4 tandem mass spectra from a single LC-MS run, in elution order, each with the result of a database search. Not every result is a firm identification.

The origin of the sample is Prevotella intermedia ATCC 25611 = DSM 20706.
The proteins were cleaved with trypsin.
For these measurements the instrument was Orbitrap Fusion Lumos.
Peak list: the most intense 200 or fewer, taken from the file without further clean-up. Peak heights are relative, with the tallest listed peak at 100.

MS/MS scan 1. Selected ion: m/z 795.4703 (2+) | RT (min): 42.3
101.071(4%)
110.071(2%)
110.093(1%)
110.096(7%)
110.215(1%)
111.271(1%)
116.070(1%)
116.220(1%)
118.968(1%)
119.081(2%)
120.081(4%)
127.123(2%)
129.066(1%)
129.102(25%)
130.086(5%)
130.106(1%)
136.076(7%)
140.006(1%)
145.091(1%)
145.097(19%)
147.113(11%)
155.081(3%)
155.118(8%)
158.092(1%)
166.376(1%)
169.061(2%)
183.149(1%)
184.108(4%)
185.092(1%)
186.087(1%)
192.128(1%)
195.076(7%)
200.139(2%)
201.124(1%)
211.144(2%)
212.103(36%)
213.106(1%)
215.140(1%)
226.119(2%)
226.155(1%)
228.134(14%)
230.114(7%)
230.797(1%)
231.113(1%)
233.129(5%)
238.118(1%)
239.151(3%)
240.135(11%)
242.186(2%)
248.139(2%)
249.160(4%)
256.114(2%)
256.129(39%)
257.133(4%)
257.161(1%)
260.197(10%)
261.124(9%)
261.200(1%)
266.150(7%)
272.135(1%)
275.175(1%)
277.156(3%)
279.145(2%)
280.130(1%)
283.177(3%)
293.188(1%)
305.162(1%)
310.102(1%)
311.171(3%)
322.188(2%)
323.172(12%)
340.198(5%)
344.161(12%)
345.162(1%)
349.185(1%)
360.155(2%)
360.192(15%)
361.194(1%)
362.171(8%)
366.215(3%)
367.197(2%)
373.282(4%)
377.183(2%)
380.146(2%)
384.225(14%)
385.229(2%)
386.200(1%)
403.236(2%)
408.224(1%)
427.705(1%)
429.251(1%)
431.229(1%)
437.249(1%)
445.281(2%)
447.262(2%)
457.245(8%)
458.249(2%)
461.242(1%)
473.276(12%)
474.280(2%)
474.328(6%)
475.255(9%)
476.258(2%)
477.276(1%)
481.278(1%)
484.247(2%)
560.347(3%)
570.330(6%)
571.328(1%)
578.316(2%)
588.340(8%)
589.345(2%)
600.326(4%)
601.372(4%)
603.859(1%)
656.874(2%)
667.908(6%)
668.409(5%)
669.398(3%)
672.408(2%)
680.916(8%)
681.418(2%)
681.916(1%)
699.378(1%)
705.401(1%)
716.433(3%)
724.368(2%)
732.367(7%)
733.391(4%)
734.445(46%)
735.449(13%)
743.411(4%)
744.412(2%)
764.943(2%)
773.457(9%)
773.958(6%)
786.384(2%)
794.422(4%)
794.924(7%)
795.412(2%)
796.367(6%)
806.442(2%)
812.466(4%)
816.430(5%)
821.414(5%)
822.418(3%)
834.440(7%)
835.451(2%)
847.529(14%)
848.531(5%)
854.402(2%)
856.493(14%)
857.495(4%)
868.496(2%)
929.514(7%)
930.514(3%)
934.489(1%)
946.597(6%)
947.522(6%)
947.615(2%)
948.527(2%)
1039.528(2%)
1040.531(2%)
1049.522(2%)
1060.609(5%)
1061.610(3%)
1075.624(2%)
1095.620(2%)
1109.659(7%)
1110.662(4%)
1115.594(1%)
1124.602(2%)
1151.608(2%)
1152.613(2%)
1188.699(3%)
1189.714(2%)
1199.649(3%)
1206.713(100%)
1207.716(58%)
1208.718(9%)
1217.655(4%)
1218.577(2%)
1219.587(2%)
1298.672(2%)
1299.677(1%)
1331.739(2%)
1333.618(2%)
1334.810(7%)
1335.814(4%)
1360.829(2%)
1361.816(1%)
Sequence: [Delta:H(2)C(2)]-TQKPYVLPYTIIK
Posterior probability: 75%
Measured neutral mass: 1588.926 Da
Peak labels:
- 101.071: imm(Q)
- 129.102: y1-H2O
- 130.086: y1-NH3
- 130.106: y1-H2O iso1
- 136.076: imm(Y)
- 147.113: y1
- 183.149: int(LP-CO)
- 211.144: int(LP)
- 215.140: int(TI)
- 226.155: int(KP)
- 228.134: a2
- 233.129: int(PY-CO)
- 238.118: b2-H2O
- 242.186: y2-H2O
- 256.129: b2
- 257.133: b2 iso1
- 257.161: int(QK)
- 260.197: y2
- 261.124: int(PY)
- 261.200: y2 iso1
- 344.161: int(PYT-H2O)
- 345.162: int(PYT-H2O) iso1
- 360.192: int(PYV)
- 361.194: int(PYV) iso1
- 362.171: int(PYT)
- 366.215: b3-H2O
- 367.197: b3-NH3
- 373.282: y3
- 384.225: b3
- 385.229: b3 iso1
- 473.276: int(PYVL)
- 474.280: int(PYVL) iso1
- 474.328: y4
- 475.255: int(LPYT)
- 476.258: int(LPYT) iso1
- 477.276: b8 2+
- 481.278: b4
- 570.330: int(PYVLP)
- 571.328: int(PYVLP) iso1
- 588.340: int(PYTII)
- 589.345: int(PYTII) iso1
- 600.326: b10-H2O 2+
- 603.859: y10 2+
- 656.874: b11-H2O 2+
- 667.908: y11 2+
- 668.409: y11 2+ iso1
- 716.433: y6-H2O
- 733.391: int(PYVLPY)
- 734.445: y6
- 735.449: y6 iso1
- 743.411: b6
- 744.412: b6 iso1
- 847.529: y7
- 848.531: y7 iso1
- 856.493: b7
- 857.495: b7 iso1
- 946.597: y8
- 1109.659: y9
- 1110.662: y9 iso1
- 1188.699: y10-H2O
- 1199.649: b10-H2O
- 1206.713: y10
- 1207.716: y10 iso1
- 1208.718: y10 iso2
- 1217.655: b10
- 1334.810: y11
- 1335.814: y11 iso1

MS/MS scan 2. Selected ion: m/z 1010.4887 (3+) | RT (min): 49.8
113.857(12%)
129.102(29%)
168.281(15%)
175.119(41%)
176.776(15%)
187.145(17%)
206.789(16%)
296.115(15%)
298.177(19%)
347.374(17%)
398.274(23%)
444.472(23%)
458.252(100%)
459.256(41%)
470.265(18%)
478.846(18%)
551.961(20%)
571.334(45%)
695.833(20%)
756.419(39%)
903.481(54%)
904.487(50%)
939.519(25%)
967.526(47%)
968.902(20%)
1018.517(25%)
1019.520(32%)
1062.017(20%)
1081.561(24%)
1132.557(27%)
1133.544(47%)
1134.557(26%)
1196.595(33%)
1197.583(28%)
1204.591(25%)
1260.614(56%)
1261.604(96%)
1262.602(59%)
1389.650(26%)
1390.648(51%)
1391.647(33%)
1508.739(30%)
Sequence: TDGLVRDPINDQTTLEGAN[Deamidated]DFGQLPWR
Posterior probability: 95%
Chemical formula: C131H201N37O46
Measured neutral mass: 3028.444 Da
Residues whose order the peaks leave open: T1-I9, Q12-L15, G22-Q23, P25-W26
Peak labels:
- 175.119: y1
- 458.252: y3
- 459.256: y3 iso1
- 571.334: y4
- 695.833: y12 2+
- 756.419: y6
- 903.481: y7
- 904.487: y7 iso1
- 967.526: b9
- 1018.517: y8
- 1081.561: b10
- 1133.544: y9
- 1134.557: y9 iso1
- 1196.595: b11
- 1204.591: y10
- 1261.604: y11
- 1262.602: y11 iso1
- 1390.648: y12
- 1391.647: y12 iso1
- 1508.739: b14-H2O

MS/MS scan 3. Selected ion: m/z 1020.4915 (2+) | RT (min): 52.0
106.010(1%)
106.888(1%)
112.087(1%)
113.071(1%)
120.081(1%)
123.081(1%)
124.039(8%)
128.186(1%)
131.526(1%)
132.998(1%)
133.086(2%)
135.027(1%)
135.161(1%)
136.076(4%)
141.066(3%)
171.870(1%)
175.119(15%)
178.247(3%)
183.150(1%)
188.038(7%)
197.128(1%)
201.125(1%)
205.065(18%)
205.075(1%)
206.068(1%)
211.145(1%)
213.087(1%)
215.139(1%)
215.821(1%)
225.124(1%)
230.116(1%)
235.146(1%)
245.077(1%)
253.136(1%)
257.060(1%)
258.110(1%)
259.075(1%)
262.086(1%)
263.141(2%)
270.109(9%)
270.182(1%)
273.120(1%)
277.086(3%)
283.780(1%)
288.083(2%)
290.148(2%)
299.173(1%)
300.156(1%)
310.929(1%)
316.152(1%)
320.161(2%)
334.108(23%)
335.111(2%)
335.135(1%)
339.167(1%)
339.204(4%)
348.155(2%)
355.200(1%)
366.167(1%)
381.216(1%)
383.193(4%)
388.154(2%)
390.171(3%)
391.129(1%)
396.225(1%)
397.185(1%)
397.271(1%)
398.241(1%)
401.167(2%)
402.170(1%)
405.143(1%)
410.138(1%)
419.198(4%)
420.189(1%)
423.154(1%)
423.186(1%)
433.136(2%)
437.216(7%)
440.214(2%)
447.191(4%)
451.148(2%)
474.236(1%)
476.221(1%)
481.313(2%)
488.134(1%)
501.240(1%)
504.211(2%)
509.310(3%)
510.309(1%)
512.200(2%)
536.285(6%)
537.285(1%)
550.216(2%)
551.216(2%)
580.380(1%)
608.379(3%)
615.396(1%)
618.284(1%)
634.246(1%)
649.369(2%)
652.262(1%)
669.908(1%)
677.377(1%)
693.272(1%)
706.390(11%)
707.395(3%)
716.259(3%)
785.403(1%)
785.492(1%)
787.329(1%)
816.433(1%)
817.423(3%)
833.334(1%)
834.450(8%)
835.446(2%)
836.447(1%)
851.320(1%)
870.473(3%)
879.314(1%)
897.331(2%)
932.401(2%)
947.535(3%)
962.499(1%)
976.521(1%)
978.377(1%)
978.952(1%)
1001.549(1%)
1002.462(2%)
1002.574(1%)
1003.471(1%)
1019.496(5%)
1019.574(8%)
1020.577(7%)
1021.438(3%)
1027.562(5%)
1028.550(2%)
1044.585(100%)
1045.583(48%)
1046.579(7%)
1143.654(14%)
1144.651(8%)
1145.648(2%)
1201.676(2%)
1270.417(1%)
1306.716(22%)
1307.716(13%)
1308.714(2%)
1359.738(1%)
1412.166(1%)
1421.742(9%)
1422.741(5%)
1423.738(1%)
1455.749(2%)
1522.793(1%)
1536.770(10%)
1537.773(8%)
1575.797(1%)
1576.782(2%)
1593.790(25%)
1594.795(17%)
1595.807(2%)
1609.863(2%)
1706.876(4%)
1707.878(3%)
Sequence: GM[Oxidation]ELGN[Deamidated]DYVPIQGLVFDR
Posterior probability: 99%
Chemical formula: C90H138N22O30S
Measured neutral mass: 2038.968 Da
Residues whose order the peaks leave open: G1-M2
Peak labels:
- 112.087: imm(R-NH3)
- 120.081: imm(F)
- 136.076: imm(Y)
- 141.066: b2-CH4SO
- 175.119: y1
- 183.150: int(PI-CO)
- 197.128: int(VP)
- 205.065: b2
- 206.068: b2 iso1
- 211.145: int(PI)
- 235.146: int(YV-CO)
- 259.075: int(M[Oxidation]E-H2O)
- 263.141: int(YV)
- 270.109: b3-CH4SO
- 270.182: int(GLV)
- 273.120: y2-NH3
- 277.086: int(M[Oxidation]E)
- 288.083: int(GN[Deamidated]D)
- 290.148: y2
- 299.173: int(IQG)
- 300.156: int(ELG)
- 334.108: b3
- 335.111: b3 iso1
- 339.204: int(PIQ)
- 383.193: b4-CH4SO
- 390.171: int(M[Oxidation]EL)
- 396.225: int(PIQG)
- 398.241: int(QGLV)
- 401.167: int(LGN[Deamidated]D)
- 419.198: a4
- 420.189: y3-NH3
- 437.216: y3
- 440.214: b5-CH4SO
- 447.191: b4
- 451.148: int(GN[Deamidated]DY)
- 476.221: a5
- 504.211: b5
- 509.310: int(PIQGL)
- 510.309: int(PIQGL) iso1
- 536.285: y4
- 537.285: y4 iso1
- 608.379: int(PIQGLV)
- 649.369: y5
- 706.390: y6
- 707.395: y6 iso1
- 716.259: b7-H2O
- 816.433: y7-H2O
- 817.423: y7-NH3
- 833.334: b8-CH4SO
- 834.450: y7
- 835.446: y7 iso1
- 836.447: y7 iso2
- 879.314: b8-H2O
- 897.331: b8
- 932.401: b9-CH4SO
- 947.535: y8
- 1027.562: y9-NH3
- 1044.585: y9
- 1045.583: y9 iso1
- 1046.579: y9 iso2
- 1143.654: y10
- 1144.651: y10 iso1
- 1145.648: y10 iso2
- 1306.716: y11
- 1307.716: y11 iso1
- 1308.714: y11 iso2
- 1421.742: y12
- 1422.741: y12 iso1
- 1423.738: y12 iso2
- 1536.770: y13
- 1537.773: y13 iso1
- 1575.797: y14-H2O
- 1593.790: y14
- 1594.795: y14 iso1
- 1595.807: y14 iso2
- 1706.876: y15
- 1707.878: y15 iso1

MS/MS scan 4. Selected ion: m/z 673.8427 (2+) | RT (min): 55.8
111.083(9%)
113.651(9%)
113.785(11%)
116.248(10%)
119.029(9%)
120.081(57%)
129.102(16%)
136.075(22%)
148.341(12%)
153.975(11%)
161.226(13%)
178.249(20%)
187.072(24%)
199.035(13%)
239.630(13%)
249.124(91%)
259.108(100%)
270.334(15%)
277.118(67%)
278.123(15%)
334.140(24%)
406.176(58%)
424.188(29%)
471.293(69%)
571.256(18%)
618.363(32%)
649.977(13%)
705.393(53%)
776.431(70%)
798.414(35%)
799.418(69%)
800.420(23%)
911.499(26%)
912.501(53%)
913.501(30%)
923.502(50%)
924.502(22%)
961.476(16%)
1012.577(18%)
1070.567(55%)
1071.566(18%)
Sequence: [Delta:H(2)C(2)]-YSFFASFPAGVK
Posterior probability: 85%
Measured neutral mass: 1345.671 Da
Residues whose order the peaks leave open: Y1-S2, P8-K12
Peak labels:
- 120.081: imm(F)
- 129.102: y1-H2O
- 136.075: imm(Y)
- 249.124: a2
- 259.108: b2-H2O
- 277.118: b2
- 278.123: b2 iso1
- 406.176: b3-H2O
- 424.188: b3
- 471.293: y5
- 571.256: b4
- 618.363: y6
- 705.393: y7
- 776.431: y8
- 923.502: y9
- 924.502: y9 iso1
- 1070.567: y10
- 1071.566: y10 iso1